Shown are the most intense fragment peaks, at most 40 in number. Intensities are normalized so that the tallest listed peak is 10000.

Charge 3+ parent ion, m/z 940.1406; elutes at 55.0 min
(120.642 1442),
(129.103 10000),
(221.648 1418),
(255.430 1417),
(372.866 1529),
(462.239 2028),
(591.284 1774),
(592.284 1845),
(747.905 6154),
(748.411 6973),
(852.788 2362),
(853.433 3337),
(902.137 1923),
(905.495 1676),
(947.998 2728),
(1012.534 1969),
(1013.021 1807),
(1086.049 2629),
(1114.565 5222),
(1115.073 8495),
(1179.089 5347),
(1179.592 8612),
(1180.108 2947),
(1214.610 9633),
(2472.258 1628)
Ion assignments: 747.905 is y13++ | 947.998 is y16++ +WVD | 1012.534 is y17++ +E | 1086.049 is y18++ +F | 1114.565 is y19++ +G | 1179.089 is y20++ +E | 1214.610 is y21++ +A | 462.239 is b4 | 591.284 is b5 +E | 748.411 is y13++ isotope | 1115.073 is y19++ isotope | 1179.592 is y20++ isotope
Likeliest peptide: DFKAEGFEWVDFRDAEASVLAFLR
Estimated confidence: fairly confident
Mods: none | Calculated mass: 2817.3762 Da | Precursor error: +8.4 ppm | Measured neutral mass: 2817.400 Da | Order not fixed by the main ion series: D1-K3, W9-D11, F12-R24

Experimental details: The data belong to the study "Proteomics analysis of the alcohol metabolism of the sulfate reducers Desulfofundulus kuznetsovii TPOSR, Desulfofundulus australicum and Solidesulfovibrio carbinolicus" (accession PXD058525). Conditions of this sample: material: cells; genotype: wild type; treatment: electron donor: ethanol; dose: 20 mM; medium: sulfate basal medium with cobalt and vitamin B12; time: mid-exponential phase. Digestion of the proteins employed trypsin. Instrument used: Orbitrap Exploris 480. Fragmentation used: HCD.